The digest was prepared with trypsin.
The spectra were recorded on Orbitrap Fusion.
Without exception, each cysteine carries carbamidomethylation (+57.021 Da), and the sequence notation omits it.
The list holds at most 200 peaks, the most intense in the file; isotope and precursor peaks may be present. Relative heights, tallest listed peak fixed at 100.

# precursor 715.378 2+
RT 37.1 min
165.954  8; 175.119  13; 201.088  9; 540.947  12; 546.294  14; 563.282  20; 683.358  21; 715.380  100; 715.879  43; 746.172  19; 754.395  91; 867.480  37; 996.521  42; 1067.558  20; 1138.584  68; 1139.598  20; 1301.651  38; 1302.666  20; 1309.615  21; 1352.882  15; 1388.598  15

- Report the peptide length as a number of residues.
  The peptide is 13 residues long.

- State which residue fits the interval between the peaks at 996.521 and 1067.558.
  The distance between the peaks is 71.037, which fits the residue mass of alanine (A), 71.037.

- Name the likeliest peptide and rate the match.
  KYAAEIAHNVSAR
P(correct): 90%

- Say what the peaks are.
  715.380 = precursor^2 | 754.395 = y7 | 715.879 = precursor^2 isotope | 996.521 = y9 | 1301.651 = y12 | 867.480 = y8 | 683.358 = y6 | 1067.558 = y10 | 563.282 = b5 | 546.294 = y5 | 175.119 = y1 | 201.088 = int. AE

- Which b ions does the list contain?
  b5.